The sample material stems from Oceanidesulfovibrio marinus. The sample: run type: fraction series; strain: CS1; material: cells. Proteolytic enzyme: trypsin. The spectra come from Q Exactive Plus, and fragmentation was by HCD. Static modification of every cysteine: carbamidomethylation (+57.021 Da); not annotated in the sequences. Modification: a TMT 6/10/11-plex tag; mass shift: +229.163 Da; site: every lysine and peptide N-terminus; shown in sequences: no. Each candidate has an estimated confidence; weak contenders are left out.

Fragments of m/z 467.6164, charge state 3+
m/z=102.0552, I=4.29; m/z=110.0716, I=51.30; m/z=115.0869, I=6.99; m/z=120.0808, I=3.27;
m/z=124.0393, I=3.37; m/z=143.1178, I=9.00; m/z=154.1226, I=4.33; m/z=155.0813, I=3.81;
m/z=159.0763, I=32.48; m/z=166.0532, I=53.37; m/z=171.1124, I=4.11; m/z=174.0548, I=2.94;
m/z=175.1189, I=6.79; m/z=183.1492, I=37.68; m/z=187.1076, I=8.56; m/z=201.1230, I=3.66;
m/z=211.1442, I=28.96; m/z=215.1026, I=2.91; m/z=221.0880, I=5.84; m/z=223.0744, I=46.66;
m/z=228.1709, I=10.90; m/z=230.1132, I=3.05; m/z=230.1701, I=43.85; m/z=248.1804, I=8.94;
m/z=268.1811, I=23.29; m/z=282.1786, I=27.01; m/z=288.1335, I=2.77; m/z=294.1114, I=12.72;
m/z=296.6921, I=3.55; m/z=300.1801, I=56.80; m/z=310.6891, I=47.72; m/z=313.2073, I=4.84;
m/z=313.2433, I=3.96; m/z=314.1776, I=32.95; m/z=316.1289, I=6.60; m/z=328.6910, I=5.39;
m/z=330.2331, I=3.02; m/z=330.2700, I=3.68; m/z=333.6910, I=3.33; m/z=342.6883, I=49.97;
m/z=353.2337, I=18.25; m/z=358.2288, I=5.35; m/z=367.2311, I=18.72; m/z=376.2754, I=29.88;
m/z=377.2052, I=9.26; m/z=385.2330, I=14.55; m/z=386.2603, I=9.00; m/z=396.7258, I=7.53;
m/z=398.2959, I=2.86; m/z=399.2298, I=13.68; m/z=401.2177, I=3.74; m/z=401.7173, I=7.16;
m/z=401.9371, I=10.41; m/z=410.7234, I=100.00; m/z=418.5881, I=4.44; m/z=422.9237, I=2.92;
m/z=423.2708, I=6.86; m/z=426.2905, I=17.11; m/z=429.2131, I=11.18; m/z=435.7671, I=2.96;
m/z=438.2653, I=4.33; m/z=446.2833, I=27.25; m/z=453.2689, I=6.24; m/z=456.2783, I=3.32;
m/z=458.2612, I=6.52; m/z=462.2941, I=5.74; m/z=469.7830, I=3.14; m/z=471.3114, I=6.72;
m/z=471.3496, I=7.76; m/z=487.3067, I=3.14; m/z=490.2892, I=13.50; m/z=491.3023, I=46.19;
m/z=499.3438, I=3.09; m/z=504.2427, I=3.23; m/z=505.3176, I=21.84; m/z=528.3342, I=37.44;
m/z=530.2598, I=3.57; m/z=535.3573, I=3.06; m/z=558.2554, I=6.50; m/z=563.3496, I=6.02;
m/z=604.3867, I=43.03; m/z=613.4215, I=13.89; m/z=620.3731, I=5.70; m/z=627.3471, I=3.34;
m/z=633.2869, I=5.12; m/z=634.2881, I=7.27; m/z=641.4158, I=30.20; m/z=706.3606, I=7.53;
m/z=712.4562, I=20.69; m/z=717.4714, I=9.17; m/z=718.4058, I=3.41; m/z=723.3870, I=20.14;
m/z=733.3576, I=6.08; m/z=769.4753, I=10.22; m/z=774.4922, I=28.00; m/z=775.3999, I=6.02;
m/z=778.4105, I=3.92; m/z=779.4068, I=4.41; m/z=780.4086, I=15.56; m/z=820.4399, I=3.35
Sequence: M[Oxidation]LHGLLKD, very strong, 99%
Precursor mass error: +0.8 ppm | Share of listed intensity explained: 29% | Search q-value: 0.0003 | Observed mass: 1399.827 Da | Order not fixed by the main ion series: K7-D8
Fragment ions: 110.0716 -> imm. H, 342.6883 -> b(4)++, 491.3023 -> y(2), 230.1701 -> tag ion, 604.3867 -> y(3), 314.1776 -> b(3)++, 774.4922 -> y(5), 446.2833 -> prec-CH4SO+++, 426.2905 -> b(2)-CH4SO, 399.2298 -> b(5)++, 490.2892 -> b(2), 377.2052 -> b(1), 717.4714 -> y(4), 563.3496 -> b(3)-CH4SO, 462.2941 -> a(2), 620.3731 -> b(4)-CH4SO, 627.3471 -> b(3), 456.2783 -> y(6)++